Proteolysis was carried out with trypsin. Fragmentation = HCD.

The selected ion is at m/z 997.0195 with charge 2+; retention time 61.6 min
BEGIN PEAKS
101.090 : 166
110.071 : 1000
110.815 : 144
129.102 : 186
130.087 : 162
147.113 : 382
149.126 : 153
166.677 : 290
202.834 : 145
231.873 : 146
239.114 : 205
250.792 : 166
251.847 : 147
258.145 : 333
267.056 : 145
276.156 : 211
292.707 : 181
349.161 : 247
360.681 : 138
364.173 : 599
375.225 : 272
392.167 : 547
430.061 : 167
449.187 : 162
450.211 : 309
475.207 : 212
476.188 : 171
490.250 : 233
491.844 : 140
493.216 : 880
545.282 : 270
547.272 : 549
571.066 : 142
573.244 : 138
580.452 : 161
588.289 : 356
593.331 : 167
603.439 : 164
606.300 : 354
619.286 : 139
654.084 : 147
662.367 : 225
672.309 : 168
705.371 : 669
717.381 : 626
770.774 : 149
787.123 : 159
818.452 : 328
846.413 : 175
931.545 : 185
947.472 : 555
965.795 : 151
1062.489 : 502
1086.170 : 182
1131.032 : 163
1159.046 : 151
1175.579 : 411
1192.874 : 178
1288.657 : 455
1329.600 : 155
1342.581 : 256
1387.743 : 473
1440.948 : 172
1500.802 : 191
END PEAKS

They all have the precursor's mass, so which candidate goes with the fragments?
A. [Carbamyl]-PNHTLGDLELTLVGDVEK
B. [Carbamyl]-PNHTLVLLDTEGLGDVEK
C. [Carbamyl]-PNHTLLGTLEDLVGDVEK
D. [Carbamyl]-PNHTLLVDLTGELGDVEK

(B)
Count the b and y ions that match: 10 for A, 20 for B, 10 for C and 15 for D.

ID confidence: very high
Fragment matches: 110.071 is imm H; 129.102 is y1-H2O; 130.087 is y1-NH3; 147.113 is y1; 239.114 is internal HT; 258.145 is y2-H2O; 276.156 is y2; 364.173 is a3; 375.225 is y3; 392.167 is b3; 475.207 is b4-H2O; 476.188 is b4-NH3; 490.250 is y4; 493.216 is b4; 547.272 is y5; 588.289 is y11++; 606.300 is b5; 705.371 is b6; 717.381 is y7; 818.452 is b7; 846.413 is y8; 931.545 is b8; 947.472 is y9; 1062.489 is y10; 1175.579 is y11; 1288.657 is y12; 1387.743 is y13; 1500.802 is y14